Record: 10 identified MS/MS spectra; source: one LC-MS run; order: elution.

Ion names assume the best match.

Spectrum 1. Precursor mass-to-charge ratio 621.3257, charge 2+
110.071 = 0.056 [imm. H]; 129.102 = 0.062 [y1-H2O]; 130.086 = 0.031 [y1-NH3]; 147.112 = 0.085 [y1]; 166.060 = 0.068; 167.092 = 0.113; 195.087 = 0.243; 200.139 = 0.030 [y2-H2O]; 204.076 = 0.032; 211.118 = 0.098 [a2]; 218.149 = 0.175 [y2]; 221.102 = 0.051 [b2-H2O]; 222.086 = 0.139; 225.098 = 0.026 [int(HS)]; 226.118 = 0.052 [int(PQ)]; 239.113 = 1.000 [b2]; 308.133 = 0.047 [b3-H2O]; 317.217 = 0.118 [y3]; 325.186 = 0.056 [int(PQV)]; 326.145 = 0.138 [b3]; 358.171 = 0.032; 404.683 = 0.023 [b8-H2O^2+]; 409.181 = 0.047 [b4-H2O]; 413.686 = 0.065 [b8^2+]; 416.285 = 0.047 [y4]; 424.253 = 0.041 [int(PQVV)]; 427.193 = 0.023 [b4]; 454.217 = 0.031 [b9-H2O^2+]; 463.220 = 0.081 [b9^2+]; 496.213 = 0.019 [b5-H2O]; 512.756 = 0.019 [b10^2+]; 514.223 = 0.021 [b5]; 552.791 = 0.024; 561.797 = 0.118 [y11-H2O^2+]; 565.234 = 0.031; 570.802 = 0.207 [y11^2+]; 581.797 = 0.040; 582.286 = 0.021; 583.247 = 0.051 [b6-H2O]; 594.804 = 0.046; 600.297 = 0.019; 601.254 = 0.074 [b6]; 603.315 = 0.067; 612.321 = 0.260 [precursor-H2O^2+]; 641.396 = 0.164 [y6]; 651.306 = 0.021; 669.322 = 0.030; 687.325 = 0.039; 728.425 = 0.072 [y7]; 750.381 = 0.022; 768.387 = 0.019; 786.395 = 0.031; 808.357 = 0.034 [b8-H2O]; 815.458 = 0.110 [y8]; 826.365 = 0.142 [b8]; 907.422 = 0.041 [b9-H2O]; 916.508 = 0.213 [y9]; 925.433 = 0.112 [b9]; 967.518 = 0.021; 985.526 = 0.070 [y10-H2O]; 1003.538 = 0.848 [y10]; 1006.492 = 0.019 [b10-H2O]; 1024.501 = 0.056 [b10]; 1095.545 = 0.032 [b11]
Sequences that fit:
1) THSTSSPQVVAK	secure, 99%
Matched intensity: 83% | Observed mass: 1240.637 Da

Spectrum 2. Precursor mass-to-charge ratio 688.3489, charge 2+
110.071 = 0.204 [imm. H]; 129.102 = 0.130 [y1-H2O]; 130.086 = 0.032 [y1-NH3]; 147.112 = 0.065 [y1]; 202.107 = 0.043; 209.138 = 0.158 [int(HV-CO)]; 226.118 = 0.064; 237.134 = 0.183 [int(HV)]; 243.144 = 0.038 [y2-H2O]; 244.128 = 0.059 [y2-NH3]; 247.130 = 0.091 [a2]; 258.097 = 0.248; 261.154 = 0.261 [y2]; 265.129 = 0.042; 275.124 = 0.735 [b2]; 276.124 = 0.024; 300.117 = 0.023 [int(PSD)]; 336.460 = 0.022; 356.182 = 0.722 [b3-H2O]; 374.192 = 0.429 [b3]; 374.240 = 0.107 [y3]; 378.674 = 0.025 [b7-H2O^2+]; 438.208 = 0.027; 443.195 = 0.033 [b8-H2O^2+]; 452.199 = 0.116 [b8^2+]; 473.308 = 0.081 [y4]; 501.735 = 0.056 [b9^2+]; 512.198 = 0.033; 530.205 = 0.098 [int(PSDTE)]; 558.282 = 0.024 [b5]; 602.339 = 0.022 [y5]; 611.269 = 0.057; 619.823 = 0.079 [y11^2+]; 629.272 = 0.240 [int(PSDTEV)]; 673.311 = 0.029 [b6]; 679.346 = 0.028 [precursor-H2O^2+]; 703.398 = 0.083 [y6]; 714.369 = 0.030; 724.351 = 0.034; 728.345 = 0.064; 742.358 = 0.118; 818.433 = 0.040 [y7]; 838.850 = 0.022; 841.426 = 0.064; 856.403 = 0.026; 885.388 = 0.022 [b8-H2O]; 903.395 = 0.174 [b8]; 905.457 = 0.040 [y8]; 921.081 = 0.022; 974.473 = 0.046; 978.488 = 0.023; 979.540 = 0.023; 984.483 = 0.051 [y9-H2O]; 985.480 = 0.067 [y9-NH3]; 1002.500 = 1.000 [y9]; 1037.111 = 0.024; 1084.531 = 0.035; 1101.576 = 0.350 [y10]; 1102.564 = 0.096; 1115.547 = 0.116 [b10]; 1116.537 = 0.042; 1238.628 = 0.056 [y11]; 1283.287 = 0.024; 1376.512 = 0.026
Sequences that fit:
1) HHVPSDTEVINK	secure, 99%
Matched intensity: 83% | Observed mass: 1374.683 Da

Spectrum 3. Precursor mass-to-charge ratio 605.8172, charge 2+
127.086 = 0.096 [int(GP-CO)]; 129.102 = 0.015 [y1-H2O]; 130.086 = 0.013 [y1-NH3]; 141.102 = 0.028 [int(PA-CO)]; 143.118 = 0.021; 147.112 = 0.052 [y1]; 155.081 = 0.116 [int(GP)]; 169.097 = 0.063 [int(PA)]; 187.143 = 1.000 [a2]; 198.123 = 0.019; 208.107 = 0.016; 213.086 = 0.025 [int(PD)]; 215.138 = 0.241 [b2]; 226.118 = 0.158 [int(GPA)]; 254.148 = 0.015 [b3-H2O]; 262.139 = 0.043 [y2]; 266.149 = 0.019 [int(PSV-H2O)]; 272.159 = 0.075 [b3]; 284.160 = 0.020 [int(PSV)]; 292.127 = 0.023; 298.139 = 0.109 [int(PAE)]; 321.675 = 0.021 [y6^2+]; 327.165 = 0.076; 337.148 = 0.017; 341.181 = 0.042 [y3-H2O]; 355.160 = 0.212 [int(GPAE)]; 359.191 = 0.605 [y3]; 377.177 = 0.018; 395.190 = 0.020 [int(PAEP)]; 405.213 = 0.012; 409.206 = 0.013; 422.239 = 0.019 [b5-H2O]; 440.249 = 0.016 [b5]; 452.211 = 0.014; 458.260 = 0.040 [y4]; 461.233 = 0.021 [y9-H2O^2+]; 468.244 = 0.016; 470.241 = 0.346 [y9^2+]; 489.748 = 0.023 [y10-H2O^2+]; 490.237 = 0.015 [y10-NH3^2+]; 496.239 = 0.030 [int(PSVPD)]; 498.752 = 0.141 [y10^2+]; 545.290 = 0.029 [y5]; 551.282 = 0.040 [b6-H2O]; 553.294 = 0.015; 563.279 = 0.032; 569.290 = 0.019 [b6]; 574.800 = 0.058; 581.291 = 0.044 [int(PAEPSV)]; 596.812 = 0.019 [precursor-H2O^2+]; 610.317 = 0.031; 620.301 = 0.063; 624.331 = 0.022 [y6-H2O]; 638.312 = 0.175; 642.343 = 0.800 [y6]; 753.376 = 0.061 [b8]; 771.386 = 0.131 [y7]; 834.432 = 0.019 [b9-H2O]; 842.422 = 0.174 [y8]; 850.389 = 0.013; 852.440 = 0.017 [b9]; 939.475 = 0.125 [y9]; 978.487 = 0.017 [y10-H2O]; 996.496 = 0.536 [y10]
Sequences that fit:
1) TLGPAEPSVPDK	secure, 99%
Matched intensity: 90% | Observed mass: 1209.620 Da

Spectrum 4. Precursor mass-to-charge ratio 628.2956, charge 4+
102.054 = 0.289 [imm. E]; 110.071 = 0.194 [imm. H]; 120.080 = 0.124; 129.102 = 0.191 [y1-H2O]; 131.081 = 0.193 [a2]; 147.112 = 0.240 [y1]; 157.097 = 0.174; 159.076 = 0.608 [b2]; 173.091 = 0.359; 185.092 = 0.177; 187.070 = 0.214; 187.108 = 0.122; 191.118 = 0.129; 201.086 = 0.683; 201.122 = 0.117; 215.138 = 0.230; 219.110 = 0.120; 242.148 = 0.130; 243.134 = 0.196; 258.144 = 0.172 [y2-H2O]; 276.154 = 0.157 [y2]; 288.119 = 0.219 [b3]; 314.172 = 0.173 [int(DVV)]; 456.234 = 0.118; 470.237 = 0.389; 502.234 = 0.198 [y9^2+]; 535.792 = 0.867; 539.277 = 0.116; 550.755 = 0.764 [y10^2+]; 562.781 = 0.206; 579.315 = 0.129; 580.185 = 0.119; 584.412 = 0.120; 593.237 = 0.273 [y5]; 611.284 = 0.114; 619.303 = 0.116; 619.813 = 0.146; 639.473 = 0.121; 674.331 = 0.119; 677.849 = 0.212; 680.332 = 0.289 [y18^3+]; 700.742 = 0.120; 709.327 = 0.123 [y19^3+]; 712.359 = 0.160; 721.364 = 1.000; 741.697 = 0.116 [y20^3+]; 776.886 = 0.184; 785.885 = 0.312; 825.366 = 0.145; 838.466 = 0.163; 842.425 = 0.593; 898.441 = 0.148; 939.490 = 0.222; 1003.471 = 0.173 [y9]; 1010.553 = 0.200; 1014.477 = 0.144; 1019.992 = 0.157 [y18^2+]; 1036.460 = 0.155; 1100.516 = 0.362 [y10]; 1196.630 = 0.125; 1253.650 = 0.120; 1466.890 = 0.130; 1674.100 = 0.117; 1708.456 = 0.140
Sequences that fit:
1) TGEPSPPHDILHEPPDVVSDDEK	probable, 90%
Matched intensity: 33% | Observed mass: 2509.153 Da

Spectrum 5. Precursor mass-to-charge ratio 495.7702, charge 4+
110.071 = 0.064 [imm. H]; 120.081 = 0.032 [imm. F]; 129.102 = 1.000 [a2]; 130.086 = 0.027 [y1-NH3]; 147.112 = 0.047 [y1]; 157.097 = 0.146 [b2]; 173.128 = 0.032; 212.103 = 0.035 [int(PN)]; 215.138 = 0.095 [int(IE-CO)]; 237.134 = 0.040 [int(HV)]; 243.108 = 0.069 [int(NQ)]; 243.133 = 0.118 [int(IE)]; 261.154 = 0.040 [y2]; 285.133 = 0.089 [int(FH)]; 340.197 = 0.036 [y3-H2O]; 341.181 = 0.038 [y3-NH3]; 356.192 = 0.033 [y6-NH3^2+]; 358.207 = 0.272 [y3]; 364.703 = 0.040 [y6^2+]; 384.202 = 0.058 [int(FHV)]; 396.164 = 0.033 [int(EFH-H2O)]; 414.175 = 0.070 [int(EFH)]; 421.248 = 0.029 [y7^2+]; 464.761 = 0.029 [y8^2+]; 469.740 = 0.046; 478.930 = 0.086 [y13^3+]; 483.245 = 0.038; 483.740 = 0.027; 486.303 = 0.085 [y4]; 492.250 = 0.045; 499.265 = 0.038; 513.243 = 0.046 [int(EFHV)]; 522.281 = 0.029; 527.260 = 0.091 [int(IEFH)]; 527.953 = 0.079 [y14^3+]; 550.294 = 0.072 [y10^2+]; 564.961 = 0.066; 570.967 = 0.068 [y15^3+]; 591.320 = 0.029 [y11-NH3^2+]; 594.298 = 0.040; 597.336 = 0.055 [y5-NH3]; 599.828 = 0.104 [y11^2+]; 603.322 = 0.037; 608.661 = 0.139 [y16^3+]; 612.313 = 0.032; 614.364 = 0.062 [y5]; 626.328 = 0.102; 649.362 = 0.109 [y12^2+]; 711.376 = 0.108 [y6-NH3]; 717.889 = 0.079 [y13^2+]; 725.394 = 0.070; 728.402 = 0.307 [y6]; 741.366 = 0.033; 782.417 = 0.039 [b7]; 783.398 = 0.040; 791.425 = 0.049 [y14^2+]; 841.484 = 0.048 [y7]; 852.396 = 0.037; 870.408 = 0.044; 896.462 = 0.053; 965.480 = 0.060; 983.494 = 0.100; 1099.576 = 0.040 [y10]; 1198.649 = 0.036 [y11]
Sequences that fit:
1) GVIEFHVVGNSLNQKPNK	secure, 99%
Matched intensity: 81% | Observed mass: 1979.052 Da

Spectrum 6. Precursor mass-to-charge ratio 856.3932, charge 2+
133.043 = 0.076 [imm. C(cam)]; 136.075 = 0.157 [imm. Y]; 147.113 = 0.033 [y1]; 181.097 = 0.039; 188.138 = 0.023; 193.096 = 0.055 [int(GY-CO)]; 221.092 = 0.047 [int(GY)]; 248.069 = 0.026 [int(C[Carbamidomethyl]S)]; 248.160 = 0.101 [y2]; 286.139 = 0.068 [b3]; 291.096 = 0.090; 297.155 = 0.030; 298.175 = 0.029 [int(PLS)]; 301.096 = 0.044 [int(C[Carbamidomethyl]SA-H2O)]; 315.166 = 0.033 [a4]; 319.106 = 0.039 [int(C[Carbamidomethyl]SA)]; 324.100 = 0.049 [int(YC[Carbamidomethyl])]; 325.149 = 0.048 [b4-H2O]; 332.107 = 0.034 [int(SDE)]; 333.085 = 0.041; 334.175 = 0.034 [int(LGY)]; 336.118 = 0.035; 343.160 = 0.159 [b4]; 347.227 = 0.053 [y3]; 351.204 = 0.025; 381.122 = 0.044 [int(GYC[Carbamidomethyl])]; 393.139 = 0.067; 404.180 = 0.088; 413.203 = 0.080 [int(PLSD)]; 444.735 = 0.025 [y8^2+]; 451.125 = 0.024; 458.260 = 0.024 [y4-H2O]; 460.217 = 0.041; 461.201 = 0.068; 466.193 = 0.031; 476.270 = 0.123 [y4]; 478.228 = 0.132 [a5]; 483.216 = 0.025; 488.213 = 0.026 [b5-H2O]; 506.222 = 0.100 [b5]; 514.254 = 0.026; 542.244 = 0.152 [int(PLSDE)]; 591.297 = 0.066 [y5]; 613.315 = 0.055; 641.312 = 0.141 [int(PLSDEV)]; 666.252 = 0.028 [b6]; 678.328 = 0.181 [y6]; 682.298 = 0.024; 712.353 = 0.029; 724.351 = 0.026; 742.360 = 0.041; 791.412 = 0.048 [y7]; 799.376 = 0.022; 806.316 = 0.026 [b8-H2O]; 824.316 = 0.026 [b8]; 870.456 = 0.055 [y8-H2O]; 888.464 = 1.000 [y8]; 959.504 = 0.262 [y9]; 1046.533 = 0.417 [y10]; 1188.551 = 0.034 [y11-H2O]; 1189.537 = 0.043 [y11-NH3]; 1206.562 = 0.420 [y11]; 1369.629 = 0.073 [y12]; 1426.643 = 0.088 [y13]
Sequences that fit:
1) GDLGYC[Carbamidomethyl]SAPLSDEVTK	secure, 99%
Matched intensity: 85% | Observed mass: 1710.772 Da

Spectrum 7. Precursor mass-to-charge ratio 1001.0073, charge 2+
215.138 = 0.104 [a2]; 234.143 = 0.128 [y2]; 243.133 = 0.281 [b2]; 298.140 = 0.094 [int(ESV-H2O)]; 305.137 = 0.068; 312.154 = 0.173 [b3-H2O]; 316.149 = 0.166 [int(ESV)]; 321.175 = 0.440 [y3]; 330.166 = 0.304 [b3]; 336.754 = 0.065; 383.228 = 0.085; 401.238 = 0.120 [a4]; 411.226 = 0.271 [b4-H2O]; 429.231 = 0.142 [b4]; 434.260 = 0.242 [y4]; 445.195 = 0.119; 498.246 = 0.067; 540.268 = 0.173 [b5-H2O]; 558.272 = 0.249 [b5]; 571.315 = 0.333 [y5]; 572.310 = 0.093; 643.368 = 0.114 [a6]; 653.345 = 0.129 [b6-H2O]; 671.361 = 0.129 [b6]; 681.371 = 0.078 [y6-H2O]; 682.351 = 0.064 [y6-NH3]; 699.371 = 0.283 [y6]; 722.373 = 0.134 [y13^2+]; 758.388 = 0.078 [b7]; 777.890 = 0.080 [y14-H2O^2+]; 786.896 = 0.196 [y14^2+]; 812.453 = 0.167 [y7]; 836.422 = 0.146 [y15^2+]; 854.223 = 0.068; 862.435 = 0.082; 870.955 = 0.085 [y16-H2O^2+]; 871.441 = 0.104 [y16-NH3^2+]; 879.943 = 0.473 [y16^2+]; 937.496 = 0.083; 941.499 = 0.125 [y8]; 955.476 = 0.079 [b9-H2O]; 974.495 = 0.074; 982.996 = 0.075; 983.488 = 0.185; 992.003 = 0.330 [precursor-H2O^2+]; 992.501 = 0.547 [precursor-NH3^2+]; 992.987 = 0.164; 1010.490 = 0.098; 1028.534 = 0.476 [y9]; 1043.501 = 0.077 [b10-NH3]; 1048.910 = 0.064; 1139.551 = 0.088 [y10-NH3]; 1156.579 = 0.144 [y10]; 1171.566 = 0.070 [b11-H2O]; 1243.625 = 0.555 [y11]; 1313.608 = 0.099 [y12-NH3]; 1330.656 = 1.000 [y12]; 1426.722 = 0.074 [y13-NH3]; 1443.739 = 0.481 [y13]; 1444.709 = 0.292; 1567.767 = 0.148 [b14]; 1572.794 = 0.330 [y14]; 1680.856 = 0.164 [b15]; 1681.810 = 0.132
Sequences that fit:
1) LESVELSSQSEIQHLSSK	secure, 99%
Matched intensity: 85% | Observed mass: 2000.000 Da

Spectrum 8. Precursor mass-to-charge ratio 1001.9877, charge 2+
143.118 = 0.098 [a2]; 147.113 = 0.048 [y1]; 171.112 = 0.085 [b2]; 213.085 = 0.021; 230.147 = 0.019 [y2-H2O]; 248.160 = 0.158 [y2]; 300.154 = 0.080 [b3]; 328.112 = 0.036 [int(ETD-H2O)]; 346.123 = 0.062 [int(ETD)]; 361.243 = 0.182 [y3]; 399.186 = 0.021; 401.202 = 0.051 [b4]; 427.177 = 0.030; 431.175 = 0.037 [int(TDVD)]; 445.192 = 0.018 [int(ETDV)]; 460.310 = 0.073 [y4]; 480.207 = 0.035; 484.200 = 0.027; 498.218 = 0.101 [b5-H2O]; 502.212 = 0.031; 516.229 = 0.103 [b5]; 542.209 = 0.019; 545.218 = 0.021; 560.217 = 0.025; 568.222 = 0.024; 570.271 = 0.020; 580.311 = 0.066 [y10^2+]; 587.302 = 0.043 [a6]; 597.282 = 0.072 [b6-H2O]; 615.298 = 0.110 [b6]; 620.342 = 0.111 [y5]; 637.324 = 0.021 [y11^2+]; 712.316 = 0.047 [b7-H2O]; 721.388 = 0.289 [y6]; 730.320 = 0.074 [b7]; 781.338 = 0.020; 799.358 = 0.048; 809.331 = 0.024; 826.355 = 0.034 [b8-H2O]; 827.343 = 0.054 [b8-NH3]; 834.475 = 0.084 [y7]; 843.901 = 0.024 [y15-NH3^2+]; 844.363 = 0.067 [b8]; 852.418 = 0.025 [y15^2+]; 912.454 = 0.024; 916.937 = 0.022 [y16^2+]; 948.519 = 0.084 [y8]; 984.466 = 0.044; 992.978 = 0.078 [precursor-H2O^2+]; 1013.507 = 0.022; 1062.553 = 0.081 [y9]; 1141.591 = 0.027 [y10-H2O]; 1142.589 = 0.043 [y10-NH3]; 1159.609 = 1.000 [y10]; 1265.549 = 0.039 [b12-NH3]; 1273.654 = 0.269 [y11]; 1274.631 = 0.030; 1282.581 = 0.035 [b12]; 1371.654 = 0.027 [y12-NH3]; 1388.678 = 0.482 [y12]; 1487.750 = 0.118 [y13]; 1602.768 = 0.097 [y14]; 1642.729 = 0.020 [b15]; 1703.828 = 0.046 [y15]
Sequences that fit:
1) GIETDVDNPNNITC[Carbamidomethyl]VLTK	secure, 99%
Matched intensity: 91% | Observed mass: 2001.961 Da

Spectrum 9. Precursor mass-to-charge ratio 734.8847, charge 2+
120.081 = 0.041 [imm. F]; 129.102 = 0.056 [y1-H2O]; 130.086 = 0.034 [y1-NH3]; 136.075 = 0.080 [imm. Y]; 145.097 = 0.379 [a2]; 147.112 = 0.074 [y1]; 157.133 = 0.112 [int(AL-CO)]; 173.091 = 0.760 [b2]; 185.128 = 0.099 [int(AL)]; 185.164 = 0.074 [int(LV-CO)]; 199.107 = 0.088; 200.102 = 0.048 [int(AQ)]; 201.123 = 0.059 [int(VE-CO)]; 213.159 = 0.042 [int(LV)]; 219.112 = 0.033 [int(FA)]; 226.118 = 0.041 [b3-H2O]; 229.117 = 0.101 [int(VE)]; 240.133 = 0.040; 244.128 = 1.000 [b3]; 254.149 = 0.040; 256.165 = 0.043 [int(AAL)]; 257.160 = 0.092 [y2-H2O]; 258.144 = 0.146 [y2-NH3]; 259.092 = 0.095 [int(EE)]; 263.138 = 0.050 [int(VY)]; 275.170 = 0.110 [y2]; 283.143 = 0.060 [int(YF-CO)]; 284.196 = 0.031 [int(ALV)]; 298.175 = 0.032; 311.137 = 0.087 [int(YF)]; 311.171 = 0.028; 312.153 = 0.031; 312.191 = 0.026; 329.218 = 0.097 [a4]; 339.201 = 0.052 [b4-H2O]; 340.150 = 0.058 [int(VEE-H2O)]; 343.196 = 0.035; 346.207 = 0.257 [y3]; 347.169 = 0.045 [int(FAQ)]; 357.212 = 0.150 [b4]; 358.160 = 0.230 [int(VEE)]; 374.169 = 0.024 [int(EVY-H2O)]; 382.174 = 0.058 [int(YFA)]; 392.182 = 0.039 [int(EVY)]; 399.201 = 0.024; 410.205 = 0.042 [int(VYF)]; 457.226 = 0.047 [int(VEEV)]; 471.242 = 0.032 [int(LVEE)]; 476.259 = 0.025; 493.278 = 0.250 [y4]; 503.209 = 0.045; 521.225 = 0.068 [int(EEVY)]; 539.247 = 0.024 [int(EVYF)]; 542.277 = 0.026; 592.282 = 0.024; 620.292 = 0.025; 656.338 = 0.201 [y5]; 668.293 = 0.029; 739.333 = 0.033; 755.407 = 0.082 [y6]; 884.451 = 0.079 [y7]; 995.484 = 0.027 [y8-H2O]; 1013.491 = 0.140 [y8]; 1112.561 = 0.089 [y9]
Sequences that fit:
1) TAALVEEVYFAQK	secure, 99%
Matched intensity: 91% | Observed mass: 1467.755 Da

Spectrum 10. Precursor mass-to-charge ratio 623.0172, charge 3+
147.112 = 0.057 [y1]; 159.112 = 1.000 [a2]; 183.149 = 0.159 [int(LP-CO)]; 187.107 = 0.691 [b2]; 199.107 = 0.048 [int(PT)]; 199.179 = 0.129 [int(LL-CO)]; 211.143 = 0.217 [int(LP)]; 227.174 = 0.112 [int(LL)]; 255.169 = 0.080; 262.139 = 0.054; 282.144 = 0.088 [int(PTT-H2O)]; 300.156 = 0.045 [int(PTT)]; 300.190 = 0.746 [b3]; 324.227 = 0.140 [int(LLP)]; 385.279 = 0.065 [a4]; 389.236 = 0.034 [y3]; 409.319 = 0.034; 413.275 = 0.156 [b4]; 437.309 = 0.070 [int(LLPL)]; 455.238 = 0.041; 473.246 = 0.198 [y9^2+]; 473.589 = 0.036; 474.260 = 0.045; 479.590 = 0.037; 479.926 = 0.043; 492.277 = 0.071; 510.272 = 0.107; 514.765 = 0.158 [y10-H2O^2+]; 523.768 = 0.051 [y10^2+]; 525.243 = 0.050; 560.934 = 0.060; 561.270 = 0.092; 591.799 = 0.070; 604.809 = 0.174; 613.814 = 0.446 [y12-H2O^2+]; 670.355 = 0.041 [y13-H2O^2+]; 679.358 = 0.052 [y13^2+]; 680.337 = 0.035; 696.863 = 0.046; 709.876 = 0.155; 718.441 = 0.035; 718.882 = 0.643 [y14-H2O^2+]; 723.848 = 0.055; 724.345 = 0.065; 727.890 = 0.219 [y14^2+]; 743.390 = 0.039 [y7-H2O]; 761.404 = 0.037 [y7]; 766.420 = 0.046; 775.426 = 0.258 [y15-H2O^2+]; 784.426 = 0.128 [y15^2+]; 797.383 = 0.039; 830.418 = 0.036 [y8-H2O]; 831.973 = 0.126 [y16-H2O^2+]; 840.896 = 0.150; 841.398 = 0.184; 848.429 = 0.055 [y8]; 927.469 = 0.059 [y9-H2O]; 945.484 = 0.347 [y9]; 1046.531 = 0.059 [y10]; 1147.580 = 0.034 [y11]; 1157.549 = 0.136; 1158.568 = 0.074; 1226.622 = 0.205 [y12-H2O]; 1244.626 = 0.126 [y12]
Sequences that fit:
1) SVLLPLPTTPSSGEVLEK	secure, 99%
Matched intensity: 78% | Observed mass: 1866.030 Da

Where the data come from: Sample details: run type: standard. Tandem mass spectra were obtained by HCD. The peptides are synthetic standards.